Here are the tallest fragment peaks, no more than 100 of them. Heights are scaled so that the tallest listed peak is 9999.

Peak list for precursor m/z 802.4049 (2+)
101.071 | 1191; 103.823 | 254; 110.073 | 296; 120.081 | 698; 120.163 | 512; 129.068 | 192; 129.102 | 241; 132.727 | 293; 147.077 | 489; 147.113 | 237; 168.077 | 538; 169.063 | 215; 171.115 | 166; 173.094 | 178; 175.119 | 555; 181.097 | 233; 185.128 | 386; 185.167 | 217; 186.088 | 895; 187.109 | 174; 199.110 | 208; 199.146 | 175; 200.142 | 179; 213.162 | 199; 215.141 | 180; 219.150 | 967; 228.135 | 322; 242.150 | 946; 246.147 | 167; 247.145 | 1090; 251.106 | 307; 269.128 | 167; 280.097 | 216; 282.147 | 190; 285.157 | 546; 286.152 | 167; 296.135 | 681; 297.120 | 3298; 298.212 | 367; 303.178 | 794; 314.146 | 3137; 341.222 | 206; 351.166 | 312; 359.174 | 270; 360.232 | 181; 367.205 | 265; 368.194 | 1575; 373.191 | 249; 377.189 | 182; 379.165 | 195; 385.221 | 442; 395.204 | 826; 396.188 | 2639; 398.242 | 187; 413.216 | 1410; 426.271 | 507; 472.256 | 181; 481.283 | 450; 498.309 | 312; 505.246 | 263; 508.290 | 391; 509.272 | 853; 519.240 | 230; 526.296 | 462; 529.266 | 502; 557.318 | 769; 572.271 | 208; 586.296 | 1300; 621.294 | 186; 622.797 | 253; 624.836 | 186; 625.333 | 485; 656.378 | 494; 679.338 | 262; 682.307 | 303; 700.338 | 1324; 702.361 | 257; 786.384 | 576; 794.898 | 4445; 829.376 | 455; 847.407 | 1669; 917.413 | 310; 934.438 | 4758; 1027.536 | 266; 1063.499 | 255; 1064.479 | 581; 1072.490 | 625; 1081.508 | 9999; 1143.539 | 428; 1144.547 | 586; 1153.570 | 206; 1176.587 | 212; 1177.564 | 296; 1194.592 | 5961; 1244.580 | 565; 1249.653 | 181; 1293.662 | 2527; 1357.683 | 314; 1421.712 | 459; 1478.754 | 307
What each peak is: imm. F = 120.081 | y1-18 = 129.102 | y1 = 147.113 | a2 = 219.150 | b2 = 247.145 | b3 = 360.232 | y5 = 519.240 | y10(2+) = 572.271 | y11(2+) = 622.797 | y12(2+) = 679.338 | y6 = 682.307 | y7 = 829.376 | y9 = 1072.490 | y10 = 1143.539 | y10 iso1 = 1144.547 | y11 = 1244.580 | y12 = 1357.683
First choice: FVLTAGK[Carboxymethyl]FYGDAEK, 40%

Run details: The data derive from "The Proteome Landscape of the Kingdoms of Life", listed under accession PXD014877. Recorded for this sample: organism: Gallus gallus; fraction: high-pH fraction 7. Enzymatic digestion was performed using trypsin. The spectra come from Q Exactive, and fragmentation was by HCD.